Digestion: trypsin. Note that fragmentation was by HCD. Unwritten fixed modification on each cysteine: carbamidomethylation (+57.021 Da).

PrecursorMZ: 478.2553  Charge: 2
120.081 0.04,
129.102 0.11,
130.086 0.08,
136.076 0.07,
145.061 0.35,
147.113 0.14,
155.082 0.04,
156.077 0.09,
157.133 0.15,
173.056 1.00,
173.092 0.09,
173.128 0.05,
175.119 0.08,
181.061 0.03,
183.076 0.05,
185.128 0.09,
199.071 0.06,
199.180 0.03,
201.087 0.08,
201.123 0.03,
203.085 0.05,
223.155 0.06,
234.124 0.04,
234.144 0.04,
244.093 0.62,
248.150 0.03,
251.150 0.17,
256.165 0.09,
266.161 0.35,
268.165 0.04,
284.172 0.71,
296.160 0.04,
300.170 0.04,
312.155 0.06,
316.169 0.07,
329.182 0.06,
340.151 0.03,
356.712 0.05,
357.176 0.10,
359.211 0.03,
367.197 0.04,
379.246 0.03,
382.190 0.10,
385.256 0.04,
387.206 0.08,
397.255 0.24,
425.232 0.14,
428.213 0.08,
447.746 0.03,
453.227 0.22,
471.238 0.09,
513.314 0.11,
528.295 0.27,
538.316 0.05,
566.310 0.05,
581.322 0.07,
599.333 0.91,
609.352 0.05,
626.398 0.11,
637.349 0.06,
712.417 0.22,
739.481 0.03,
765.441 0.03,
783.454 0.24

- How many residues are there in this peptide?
  8 amino acid residues.

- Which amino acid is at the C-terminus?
  Lysine, K.

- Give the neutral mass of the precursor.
  Taking the proton mass 1.00728 off the m/z and then multiplying by 2 gives 954.496 Da.

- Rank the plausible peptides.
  {"[Carbamyl]-EAIAMLHK": "99%"}

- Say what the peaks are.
  129.102 y1-H2O; 130.086 y1-NH3; 145.061 a1; 147.113 y1; 157.133 internal-AI-CO; 173.056 b1; 185.128 internal-AI; 203.085 internal-AM; 223.155 internal-LH-CO; 244.093 b2; 251.150 internal-LH; 256.165 internal-AIA; 266.161 y2-H2O; 284.172 y2; 300.170 y5++; 316.169 internal-IAM; 329.182 a3; 356.712 y6++; 357.176 b3; 379.246 y3-H2O; 382.190 internal-MLH; 387.206 internal-AIAM; 397.255 y3; 428.213 b4; 453.227 internal-AMLH; 528.295 y4; 599.333 y5; 712.417 y6; 783.454 y7

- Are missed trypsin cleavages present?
  Missed cleavages: none.

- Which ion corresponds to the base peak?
  m/z 173.056 is due to b1, that is, the first residue (E), charge 1+.

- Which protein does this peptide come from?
  Cohesin subunit SA-2 (STAG2, Q8N3U4), residues 968 to 975.

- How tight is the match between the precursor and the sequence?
  The mass error is +0.4 ppm, as the calculated m/z is 478.2551.